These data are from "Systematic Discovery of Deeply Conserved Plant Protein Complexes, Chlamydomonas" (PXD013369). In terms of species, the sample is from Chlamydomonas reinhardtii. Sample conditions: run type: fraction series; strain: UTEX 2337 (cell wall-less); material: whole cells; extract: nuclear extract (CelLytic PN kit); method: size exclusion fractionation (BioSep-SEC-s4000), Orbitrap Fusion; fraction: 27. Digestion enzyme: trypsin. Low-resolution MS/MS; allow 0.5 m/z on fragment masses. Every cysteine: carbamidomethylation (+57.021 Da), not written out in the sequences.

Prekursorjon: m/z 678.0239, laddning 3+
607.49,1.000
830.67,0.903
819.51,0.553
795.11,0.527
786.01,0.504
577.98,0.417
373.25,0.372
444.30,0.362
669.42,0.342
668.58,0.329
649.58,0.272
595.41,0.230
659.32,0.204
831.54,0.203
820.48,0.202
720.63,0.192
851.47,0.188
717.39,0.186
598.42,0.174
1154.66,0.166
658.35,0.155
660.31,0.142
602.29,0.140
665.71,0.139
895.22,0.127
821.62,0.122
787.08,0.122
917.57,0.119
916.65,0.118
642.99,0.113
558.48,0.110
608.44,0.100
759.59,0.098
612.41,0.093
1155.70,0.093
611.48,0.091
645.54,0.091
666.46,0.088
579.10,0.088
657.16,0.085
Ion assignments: 373.25 [y3], 444.30 [y4], 602.29 [y6], 717.39 [y7], 917.57 [y9], 607.49 [y12^2+], 657.16 [y13^2+], 819.51 [b9], 916.65 [b10], 558.48 [b12^2+], 658.35 [b14^2+], 759.59 [b16^2+], 795.11 [b17^2+], 830.67 [b18^2+], 598.42 [y12-H2O^2+], 649.58 [b14-H2O^2+], 786.01 [b17-H2O^2+], 820.48 [b9 13C]
Ranking:
- HGLQGGGLVPQASLDSAAPTR (near certain)
Formula: C86H142N28O29
Precursor mass error: +0.1 ppm
Intensity explained: 61%
Bond coverage: 9 of 20
From protein: 6-phosphofructo-2-kinase domain-containing protein (CHLRE_16g691888v5, A0A2K3CWA5)
Position in protein: 6-26